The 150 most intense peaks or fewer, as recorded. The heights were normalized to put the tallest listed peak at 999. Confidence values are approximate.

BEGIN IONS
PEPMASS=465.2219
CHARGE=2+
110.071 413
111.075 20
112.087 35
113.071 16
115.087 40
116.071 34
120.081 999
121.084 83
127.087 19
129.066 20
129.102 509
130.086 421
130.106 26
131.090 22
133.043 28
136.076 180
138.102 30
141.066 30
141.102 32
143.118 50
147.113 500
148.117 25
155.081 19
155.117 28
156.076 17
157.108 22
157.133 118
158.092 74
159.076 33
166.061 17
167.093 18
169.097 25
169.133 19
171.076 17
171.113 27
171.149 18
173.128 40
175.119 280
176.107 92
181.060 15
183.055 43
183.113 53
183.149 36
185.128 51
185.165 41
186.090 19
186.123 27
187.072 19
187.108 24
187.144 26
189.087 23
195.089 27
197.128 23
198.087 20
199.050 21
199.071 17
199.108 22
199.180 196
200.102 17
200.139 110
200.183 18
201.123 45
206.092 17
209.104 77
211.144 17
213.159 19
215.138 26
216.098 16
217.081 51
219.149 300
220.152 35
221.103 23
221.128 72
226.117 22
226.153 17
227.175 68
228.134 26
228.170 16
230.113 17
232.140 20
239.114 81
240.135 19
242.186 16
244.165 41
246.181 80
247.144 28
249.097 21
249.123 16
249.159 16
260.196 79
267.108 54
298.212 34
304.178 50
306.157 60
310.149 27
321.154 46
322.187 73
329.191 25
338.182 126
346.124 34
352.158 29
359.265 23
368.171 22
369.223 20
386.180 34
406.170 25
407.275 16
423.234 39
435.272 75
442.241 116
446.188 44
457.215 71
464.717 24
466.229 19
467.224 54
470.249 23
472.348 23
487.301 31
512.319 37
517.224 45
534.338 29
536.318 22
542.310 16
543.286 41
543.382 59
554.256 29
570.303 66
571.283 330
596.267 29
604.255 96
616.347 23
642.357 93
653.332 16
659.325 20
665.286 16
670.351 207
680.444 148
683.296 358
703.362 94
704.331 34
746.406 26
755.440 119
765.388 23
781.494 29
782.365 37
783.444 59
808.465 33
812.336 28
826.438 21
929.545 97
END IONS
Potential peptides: {"FVSEEYR": "99%"}
PTMs: none
Elemental formula: C42H60N10O14
Calculated monoisotopic mass: 928.4290 Da
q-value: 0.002
Observed mass: 928.429 Da
Ion assignments: 120.081 (Imm-F), 683.296 (y5+), 219.149 (a2+), 175.119 (y1+), 136.076 (Imm-Y), 338.182 (y2+), 121.084 (Imm-F isotope), 158.092 (y1-NH3+), 467.224 (y3+), 321.154 (y2-NH3+), 782.365 (y6+), 112.087 (Imm-R-NH3), 220.152 (a2+ isotope), 346.124 (int(SEE)), 596.267 (y4+), 247.144 (b2+), 157.108 (y1-H2O+), 665.286 (y5-H2O+)

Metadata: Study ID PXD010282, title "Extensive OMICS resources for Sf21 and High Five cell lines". Species in the dataset: Spodoptera frugiperda and Trichoplusia ni. Sample details: strain: Sf21; material: cells; extract: tryptic peptides, high pH reversed-phase prefractionated; method: MaxQuant Andromeda peak list, HCD FTMS. The proteins had been digested by trypsin. The peak lists were processed by MaxQuant, which moves fragments of known charge to their 1+ m/z.